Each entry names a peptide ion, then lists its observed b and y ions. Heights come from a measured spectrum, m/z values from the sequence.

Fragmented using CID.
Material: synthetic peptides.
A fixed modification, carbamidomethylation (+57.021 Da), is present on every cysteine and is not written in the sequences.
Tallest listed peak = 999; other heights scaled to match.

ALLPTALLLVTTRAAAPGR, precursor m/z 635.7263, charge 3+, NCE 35
  175.1190	1 y1
  185.1284	11 b2
  232.1404	1 y2
  236.1373	1 y5(2+)
  298.2125	49 b3
  329.1932	5 y3
  349.7065	8 y7(2+)
  395.2653	3 b4
  400.2303	30 y4
  450.7541	13 y9(2+)
  471.2674	32 y5
  496.3130	3 b5
  500.2883	30 y10(2+)
  542.3045	62 y6
  556.8304	21 y11(2+)
  567.3501	11 b6
  613.3724	50 y12(2+)
  669.9144	27 y13(2+)
  680.4341	11 b7
  682.4372	59 b13(2+)
  705.4330	13 y14(2+)
  717.9557	46 b14(2+)
  753.4743	28 b15(2+)
  755.9568	15 y15(2+)
  793.5182	7 b8
  799.4533	4 y8
  804.4832	999 y16(2+)
  837.5193	2 b17(2+)
  861.0253	281 y17(2+)
  866.0300	1 b18(2+)
  900.5010	1 y9
  906.6023	12 b9
  917.5673	3 y18(2+)
  999.5694	1 y10
  1005.6707	6 b10
  1106.7184	4 b11
  1112.6534	1 y11
  1207.7660	1 b12
  1434.9043	1 b14

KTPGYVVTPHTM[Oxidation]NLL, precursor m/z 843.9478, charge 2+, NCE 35
  327.2027	5 b3
  359.2289	8 y3
  373.2158	4 b7(2+)
  384.2242	8 b4
  421.2155	3 y7(2+)
  472.2660	5 b9(2+)
  506.2643	14 y4
  521.2735	2 y9(2+)
  547.2875	46 b5
  591.3193	21 b11(2+)
  607.3120	93 y5
  646.3559	88 b6
  652.3394	9 y11(2+)
  664.8370	83 b12(2+)
  721.8585	164 b13(2+)
  729.3765	822 y13(2+)
  744.3709	152 y6
  745.4243	301 b7
  778.4005	999 b14(2+)
  779.9003	410 y14(2+)
  841.4236	2 y7
  846.4720	16 b8
  942.4713	448 y8
  943.5247	136 b9
  1041.5398	297 y9
  1080.5836	121 b10
  1140.6082	207 y10
  1181.6313	31 b11
  1303.6715	36 y11
  1328.6667	13 b12
  1360.6930	29 y12
  1457.7457	253 y13
  1558.7933	24 y14

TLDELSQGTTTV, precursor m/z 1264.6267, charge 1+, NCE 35
  421.2293	22 y4
  459.2086	40 b4
  478.2508	16 y5
  572.2926	115 b5
  606.3093	412 y6
  659.3246	103 b6
  693.3414	580 y7
  787.3832	519 b7
  806.4254	116 y8
  844.4047	300 b8
  935.4680	102 y9
  945.4524	734 b9
  1046.5000	795 b10
  1050.4950	111 y10
  1147.5477	999 b11
  1163.5790	2 y11

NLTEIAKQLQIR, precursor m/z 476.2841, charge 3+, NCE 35
  144.6051	1 y2(2+)
  175.1190	6 y1
  208.6344	1 y3(2+)
  228.1343	157 b2
  265.1765	2 y4(2+)
  288.2030	20 y2
  329.1819	32 b3
  329.2057	32 y5(2+)
  385.7240	11 b7(2+)
  393.2532	31 y6(2+)
  416.2616	54 y3
  428.7718	45 y7(2+)
  449.7533	16 b8(2+)
  458.2245	28 b4
  485.3138	44 y8(2+)
  506.2953	12 b9(2+)
  529.3456	27 y4
  549.8351	148 y9(2+)
  570.3246	13 b10(2+)
  571.3086	12 b5
  600.3589	999 y10(2+)
  626.8666	4 b11(2+)
  642.3457	9 b6
  656.9010	37 y11(2+)
  657.4042	59 y5
  770.4407	6 b7
  785.4992	5 y6
  856.5363	1 y7
  898.4993	10 b8
  969.6204	1 y8
  1011.5833	1 b9
  1098.6630	1 y9
  1139.6418	1 b10

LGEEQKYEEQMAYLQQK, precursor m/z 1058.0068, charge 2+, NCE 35
  300.1554	5 b3
  403.2299	70 y3
  429.1980	49 b4
  489.2324	2 b8(2+)
  505.2604	4 y8(2+)
  516.3140	276 y4
  553.7537	5 b9(2+)
  557.2566	119 b5
  617.7830	8 b10(2+)
  634.3030	5 y10(2+)
  679.3774	404 y5
  683.3032	10 b11(2+)
  685.3515	165 b6
  715.8347	4 y11(2+)
  718.8218	54 b12(2+)
  750.4145	341 y6
  779.8821	68 y12(2+)
  800.3534	39 b13(2+)
  843.9114	120 y13(2+)
  848.4149	267 b7
  881.4550	329 y7
  908.4327	148 y14(2+)
  920.9247	44 b15(2+)
  972.9540	105 y15(2+)
  977.4575	254 b8
  984.9540	52 b16(2+)
  1001.4648	110 y16(2+)
  1009.5135	291 y8
  1106.5000	232 b9
  1138.5562	430 y9
  1234.5586	205 b10
  1267.5988	639 y10
  1365.5991	256 b11
  1430.6620	999 y11
  1436.6362	369 b12
  1558.7570	277 y12
  1599.6996	324 b13
  1686.8156	54 y13
  1712.7836	313 b14
  1815.8582	5 y14
  1840.8422	150 b15
  1944.9008	1 y15
  1968.9008	15 b16